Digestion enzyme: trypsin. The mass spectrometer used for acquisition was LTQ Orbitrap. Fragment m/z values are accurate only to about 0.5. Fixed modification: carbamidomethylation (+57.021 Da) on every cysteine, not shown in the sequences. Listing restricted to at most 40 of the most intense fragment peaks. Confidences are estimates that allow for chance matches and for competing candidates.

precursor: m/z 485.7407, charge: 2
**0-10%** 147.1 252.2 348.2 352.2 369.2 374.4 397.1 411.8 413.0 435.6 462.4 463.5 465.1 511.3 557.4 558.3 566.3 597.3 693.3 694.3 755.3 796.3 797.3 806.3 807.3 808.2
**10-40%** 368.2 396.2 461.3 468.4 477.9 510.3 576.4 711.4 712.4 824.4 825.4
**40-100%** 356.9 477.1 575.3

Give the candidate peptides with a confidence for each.
[Gln->pyro-Glu]-QFHNSNIK
P(correct): 99%

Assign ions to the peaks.
147.1 -> y1; 374.4 -> y3; 461.3 -> y4; 575.3 -> y5; 712.4 -> y6; 356.9 -> y6^2; 396.2 -> b3; 510.3 -> b4; 597.3 -> b5; 711.4 -> b6; 824.4 -> b7; 557.4 -> y5-H2O; 558.3 -> y5-NH3; 693.3 -> b6-H2O; 807.3 -> b7-NH3; 368.2 -> a3; 477.1 -> p-H2O^2; 397.1 -> b3 13C; 462.4 -> y4 13C; 511.3 -> b4 13C; 576.4 -> y5 13C; 825.4 -> b7 13C